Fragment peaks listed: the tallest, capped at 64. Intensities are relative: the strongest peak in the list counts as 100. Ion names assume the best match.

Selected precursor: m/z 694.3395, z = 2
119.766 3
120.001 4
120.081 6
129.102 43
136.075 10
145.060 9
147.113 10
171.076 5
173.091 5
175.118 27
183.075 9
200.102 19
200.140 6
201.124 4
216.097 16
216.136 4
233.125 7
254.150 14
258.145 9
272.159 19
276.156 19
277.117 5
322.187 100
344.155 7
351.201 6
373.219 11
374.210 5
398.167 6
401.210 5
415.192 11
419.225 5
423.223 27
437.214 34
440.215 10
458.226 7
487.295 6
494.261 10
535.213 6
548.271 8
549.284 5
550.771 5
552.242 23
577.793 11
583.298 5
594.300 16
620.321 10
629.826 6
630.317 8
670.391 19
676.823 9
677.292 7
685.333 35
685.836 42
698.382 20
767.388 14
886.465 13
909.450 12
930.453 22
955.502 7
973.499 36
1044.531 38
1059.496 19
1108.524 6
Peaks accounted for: y1 at 175.118, y4 at 549.284, y5 at 620.321, y6 at 767.388, y7 at 930.453, y8 at 1059.496, y9²⁺ at 594.300, b4 at 458.226, b2-H2O at 183.075, b4-H2O at 440.215, a2 at 173.091, p-H2O²⁺ at 685.333, imm F at 120.081, imm Y at 136.075, p-H2O²⁺ 13C at 685.836
Candidates:
1. EAKEYFADMKR 99%
Calculated mass: 1386.6602 Da; Precursor error: +3.1 ppm; Bonds covered: 7 of 10; From protein: DNA topoisomerase 2-alpha (TOP2A, P11388); Location: 623-633; Measured neutral mass: 1386.664 Da; Order taken from the database: E1-A2, D8-K10

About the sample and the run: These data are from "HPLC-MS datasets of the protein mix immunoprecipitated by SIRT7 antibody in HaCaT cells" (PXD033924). Biological source: Homo sapiens. Proteins were digested with trypsin. The fragmentation method was HCD, and the measurements were made on Orbitrap Fusion.